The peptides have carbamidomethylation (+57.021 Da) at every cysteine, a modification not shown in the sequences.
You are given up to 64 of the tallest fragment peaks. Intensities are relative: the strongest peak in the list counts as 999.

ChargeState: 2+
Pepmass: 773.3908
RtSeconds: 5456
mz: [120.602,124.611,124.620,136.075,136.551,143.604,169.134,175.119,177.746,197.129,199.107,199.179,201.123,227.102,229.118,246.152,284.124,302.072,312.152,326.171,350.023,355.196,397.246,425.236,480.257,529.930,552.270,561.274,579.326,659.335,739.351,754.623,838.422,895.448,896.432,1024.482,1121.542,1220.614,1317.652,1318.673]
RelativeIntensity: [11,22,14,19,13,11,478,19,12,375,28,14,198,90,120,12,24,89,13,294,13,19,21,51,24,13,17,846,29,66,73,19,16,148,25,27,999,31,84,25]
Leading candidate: DIPVPEGVCVSFAR
Estimated probability: 0.99
Chemical formula: C68H108N18O21S
Monoisotopic mass: 1544.7657 Da
Intensity explained: 92%
Cleavages seen: 10 of 13
Protein match: 6-phosphogluconolactonase (BSQ49_03305, A0A3Q8CCM1)
Protein positions: 328-341
Protein's organism: Liquorilactobacillus hordei
Order not shown by the fragments: D1-I2, S11-A13
Peak identities:
mz,ion
1121.54,y10
561.27,y10²⁺
169.13,int(PV-CO)
197.13,int(PV)
326.17,b3
201.12,a2
895.45,y8
229.12,b2
227.10,int(PE)
1317.65,y12
739.35,y6
659.34,y12²⁺
425.24,b4
1220.61,y11
579.33,y5
199.11,int(PE-CO)
1024.48,y9
480.26,y4
284.12,int(PEG)
397.25,a4
175.12,y1
552.27,y10-H2O²⁺
838.42,y7

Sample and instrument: Sample details: organism: Liquorilactobacillus hordei; strain: TMW 1.1822; material: whole culture cells; treatment: none (single culture); time: 10 hour; medium: water kefir medium. The peptides come from proteins digested with trypsin. Instrument used: Q Exactive HF. Fragmentation used: HCD.